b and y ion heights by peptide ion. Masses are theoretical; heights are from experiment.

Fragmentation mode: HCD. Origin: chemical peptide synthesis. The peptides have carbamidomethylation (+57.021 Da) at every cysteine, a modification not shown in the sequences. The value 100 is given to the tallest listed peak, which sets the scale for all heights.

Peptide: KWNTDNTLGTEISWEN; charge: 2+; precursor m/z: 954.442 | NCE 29
    Mz 133.061 Int 19 y1
    Mz 262.103 Int 100 y2
    Mz 315.182 Int 8 b2
    Mz 429.224 Int 14 b3
    Mz 448.183 Int 66 y3
    Mz 515.751 Int 5 b9 2+
    Mz 530.272 Int 9 b4
    Mz 535.215 Int 47 y4
    Mz 630.796 Int 19 b11 2+
    Mz 645.299 Int 30 b5
    Mz 648.299 Int 19 y5
    Mz 730.854 Int 17 b13 2+
    Mz 759.342 Int 17 b6
    Mz 860.390 Int 28 b7
    Mz 888.415 Int 9 b15 2+
    Mz 935.411 Int 9 y8
    Mz 973.474 Int 89 b8
    Mz 1030.495 Int 20 b9
    Mz 1048.495 Int 8 y9
    Mz 1131.543 Int 30 b10
    Mz 1260.585 Int 56 b11
    Mz 1373.670 Int 64 b12
    Mz 1460.702 Int 25 b13

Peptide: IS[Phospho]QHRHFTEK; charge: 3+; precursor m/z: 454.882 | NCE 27
    Mz 147.113 Int 100 y1
    Mz 276.155 Int 28 y2
    Mz 331.169 Int 24 y5 2+
    Mz 377.203 Int 57 y3
    Mz 477.749 Int 78 y7 2+
    Mz 524.271 Int 52 y4
    Mz 541.778 Int 30 y8 2+
    Mz 625.277 Int 51 y9 2+
    Mz 661.330 Int 41 y5
    Mz 817.432 Int 19 y6

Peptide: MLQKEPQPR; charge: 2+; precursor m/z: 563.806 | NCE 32
    Mz 175.119 Int 3 y1
    Mz 245.132 Int 20 b2
    Mz 272.172 Int 11 y2
    Mz 373.190 Int 16 b3
    Mz 377.714 Int 6 y6 2+
    Mz 400.230 Int 3 y3
    Mz 441.743 Int 15 y7 2+
    Mz 497.283 Int 100 y4
    Mz 498.285 Int 35 y8 2+
    Mz 501.285 Int 4 b4
    Mz 626.326 Int 52 y5
    Mz 630.328 Int 16 b5
    Mz 754.421 Int 70 y6
    Mz 855.439 Int 2 b7
    Mz 882.479 Int 48 y7
    Mz 995.563 Int 6 y8

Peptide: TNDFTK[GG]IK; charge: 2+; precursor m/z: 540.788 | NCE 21
    Mz 147.113 Int 31 y1
    Mz 216.098 Int 50 b2
    Mz 260.197 Int 15 y2
    Mz 331.125 Int 37 b3
    Mz 433.243 Int 9 y6 2+
    Mz 478.193 Int 9 b4
    Mz 490.264 Int 15 y7 2+
    Mz 502.335 Int 14 y3
    Mz 603.382 Int 36 y4
    Mz 750.451 Int 41 y5
    Mz 865.478 Int 100 y6
    Mz 934.463 Int 14 b7

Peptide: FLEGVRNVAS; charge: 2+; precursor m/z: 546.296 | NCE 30
    Mz 106.050 Int 7 y1
    Mz 177.087 Int 11 y2
    Mz 261.160 Int 45 b2
    Mz 390.202 Int 6 b3
    Mz 408.722 Int 8 b7 2+
    Mz 416.220 Int 1 y8 2+
    Mz 447.224 Int 2 b4
    Mz 458.256 Int 9 b8 2+
    Mz 472.762 Int 1 y9 2+
    Mz 493.775 Int 2 b9 2+
    Mz 546.292 Int 22 b5
    Mz 645.368 Int 4 y6
    Mz 702.389 Int 42 y7
    Mz 816.436 Int 12 b7
    Mz 831.432 Int 100 y8
    Mz 915.505 Int 13 b8
    Mz 944.516 Int 10 y9
    Mz 986.542 Int 5 b9